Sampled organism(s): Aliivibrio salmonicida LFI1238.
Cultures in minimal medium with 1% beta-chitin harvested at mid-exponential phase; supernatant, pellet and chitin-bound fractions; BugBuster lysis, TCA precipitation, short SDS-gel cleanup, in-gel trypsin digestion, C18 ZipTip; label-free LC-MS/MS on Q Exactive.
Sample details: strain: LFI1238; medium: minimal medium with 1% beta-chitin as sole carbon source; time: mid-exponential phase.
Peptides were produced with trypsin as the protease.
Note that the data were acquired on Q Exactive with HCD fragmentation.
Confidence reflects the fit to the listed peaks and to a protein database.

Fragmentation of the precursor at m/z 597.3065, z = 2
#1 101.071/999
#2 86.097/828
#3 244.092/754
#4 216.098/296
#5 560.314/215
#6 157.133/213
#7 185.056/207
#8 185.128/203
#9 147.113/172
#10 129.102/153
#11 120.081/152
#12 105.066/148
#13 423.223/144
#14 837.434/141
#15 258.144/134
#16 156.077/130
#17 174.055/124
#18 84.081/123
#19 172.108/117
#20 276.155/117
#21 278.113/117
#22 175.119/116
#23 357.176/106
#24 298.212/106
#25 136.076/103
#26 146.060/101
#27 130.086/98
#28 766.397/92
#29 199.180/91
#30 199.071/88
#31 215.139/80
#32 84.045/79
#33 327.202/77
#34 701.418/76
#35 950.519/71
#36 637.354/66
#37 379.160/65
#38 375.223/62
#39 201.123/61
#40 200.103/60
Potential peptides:
  [Carbamidomethyl]-ADLAETLFEK - leaning, 65%
  AD[Carbamidomethyl]LAETLFEK - doubtful, 5%
Too few site-determining ions to place the modification firmly.
Peak annotations (top candidate):
147.113 → y1
276.155 → y2
423.223 → y3
637.354 → y5
766.397 → y6
837.434 → y7
950.519 → y8
244.092 → b2
357.176 → b3
129.102 → y1-H2O
130.086 → y1-NH3
258.144 → y2-H2O
101.071 → a1
216.098 → a2
157.133 → int(LA-CO)
185.128 → int(LA)
215.139 → int(TL)
84.045 → Imm-E-H2O
84.081 → Imm-K-NH3
86.097 → Imm-L/I
120.081 → Imm-F